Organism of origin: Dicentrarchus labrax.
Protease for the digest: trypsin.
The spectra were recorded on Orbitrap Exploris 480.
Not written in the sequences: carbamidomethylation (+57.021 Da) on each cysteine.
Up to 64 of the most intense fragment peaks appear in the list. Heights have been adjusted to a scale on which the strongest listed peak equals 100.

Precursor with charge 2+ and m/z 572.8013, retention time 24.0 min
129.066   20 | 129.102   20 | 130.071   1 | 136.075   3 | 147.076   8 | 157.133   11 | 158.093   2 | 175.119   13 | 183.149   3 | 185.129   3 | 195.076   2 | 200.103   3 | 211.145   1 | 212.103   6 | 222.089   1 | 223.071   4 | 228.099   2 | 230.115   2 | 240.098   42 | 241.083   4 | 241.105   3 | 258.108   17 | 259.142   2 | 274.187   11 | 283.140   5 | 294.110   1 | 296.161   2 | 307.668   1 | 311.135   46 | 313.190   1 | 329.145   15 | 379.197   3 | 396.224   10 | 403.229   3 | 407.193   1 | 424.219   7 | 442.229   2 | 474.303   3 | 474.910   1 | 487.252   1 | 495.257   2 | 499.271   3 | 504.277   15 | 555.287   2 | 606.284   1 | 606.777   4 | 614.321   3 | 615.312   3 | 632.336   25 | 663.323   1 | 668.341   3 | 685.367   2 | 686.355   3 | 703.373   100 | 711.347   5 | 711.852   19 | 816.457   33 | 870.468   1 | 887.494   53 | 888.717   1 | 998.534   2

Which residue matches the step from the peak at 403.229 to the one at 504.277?
The separation is 101.048, consistent with threonine (T) at residue mass 101.048.

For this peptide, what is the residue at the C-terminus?
It is arginine (R).

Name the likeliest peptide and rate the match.
EQAIAQTEVR - confident, 99%

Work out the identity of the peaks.
175.12: y1, 274.19: y2, 403.23: y3, 504.28: y4, 632.34: y5, 703.37: y6, 816.46: y7, 887.49: y8, 258.11: b2, 329.15: b3, 442.23: b4, 158.09: y1-NH3, 487.25: y4-NH3, 614.32: y5-H2O, 615.31: y5-NH3, 307.67: y5-H2O²⁺, 685.37: y6-H2O, 870.47: y8-NH3, 998.53: y9-NH3, 499.27: y9-H2O²⁺, 240.10: b2-H2O, 241.08: b2-NH3, 311.14: b3-H2O, 424.22: b4-H2O, 495.26: b5-H2O, 230.12: a2, 157.13: int. AI-CO, 185.13: int. AI, 200.10: int. QA, 313.19: int. QAI

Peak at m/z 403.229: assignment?
m/z 403.229 is y3: the last 3 residues (EVR), charge 1+.

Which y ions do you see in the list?
y1, y2, y3, y4, y5, y6, y7 and y8.